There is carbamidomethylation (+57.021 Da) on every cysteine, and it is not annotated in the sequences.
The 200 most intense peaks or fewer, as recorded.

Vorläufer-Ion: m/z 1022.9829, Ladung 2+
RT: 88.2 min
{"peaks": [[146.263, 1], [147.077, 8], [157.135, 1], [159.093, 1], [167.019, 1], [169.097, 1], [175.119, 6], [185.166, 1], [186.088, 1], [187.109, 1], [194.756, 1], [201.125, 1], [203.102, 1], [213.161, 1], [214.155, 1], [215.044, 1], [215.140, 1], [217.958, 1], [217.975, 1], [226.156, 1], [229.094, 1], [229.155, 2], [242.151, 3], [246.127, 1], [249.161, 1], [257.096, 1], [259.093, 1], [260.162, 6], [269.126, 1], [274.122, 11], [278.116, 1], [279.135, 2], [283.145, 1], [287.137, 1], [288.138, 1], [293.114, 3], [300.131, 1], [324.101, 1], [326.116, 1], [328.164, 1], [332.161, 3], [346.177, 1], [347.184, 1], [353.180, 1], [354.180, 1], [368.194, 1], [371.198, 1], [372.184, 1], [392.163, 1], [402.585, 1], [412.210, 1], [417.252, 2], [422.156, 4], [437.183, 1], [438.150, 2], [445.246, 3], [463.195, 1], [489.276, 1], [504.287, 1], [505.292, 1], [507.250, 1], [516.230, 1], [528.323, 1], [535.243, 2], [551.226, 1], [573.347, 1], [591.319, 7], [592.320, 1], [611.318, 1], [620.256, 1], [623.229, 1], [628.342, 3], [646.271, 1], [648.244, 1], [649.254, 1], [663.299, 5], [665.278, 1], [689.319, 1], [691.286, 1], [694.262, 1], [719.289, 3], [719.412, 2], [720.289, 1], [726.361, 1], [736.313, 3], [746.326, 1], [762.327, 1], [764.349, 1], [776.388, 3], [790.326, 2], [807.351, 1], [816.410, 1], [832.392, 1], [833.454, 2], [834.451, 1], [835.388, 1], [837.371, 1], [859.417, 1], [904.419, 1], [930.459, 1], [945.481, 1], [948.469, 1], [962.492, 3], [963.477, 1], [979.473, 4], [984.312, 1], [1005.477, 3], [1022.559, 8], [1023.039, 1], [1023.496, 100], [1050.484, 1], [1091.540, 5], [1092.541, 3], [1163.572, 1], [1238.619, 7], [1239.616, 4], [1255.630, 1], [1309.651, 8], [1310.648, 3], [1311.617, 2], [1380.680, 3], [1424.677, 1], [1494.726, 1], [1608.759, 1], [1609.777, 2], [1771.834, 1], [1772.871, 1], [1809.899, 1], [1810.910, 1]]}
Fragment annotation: [(147.077, "y1+ +Q"), (260.162, "y2+ +I"), (591.319, "y5+ +PAY"), (719.412, "y6+ +K"), (833.454, "y7+ +N"), (962.492, "y8+ +E"), (1091.540, "y9+ +E"), (1238.619, "y10+ +F"), (1309.651, "y11+ +A"), (1380.680, "y12+ +A"), (1494.726, "y13+ +N"), (1608.759, "y14+ +N"), (1771.834, "y15+ +Y"), (274.122, "b2+ +LC"), (437.183, "b3+ +Y"), (551.226, "b4+ +N"), (665.278, "b5+ +N"), (736.313, "b6+ +A"), (807.351, "b7+ +A"), (242.151, "y2-H2O+"), (816.410, "y7-NH3+"), (945.481, "y8-NH3+"), (648.244, "b5-NH3+"), (719.289, "b6-NH3+"), (790.326, "b7-NH3+"), (246.127, "a2+"), (169.097, "int. PA"), (186.088, "int. NA"), (226.156, "int. KP"), (229.094, "int. NN"), (259.093, "int. EE"), (278.116, "int. YN"), (300.131, "int. NNA"), (324.101, "int. CY"), (332.161, "int. PAY"), (445.246, "int. PAYI"), (463.195, "int. YNNA"), (592.320, "y5+ M+1"), (720.289, "b6-NH3+ M+1"), (834.451, "y7+ M+1"), (1092.541, "y9+ M+1"), (1239.616, "y10+ M+1"), (1310.648, "y11+ M+1")]
Leading candidate: LCYNNAAFEENKPAYIQ, 0.99
Modifications: only the fixed ones
Chemical formula: C91H133N23O29S
Mass error: +7.4 ppm
Bond coverage: 13 of 16
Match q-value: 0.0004
Species: Nematostella vectensis
Observed mass: 2043.951 Da
Stretches of unproven order: L1-C2, P13-Y15

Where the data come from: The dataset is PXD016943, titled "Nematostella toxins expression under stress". The sample material stems from Nematostella vectensis. Recorded for this sample: material: whole polyps (3 females pooled); strain: North Carolina population; treatment: control (20 °C, normal conditions). Enzyme used for proteolysis: trypsin. Data were collected with HCD fragmentation on Q Exactive.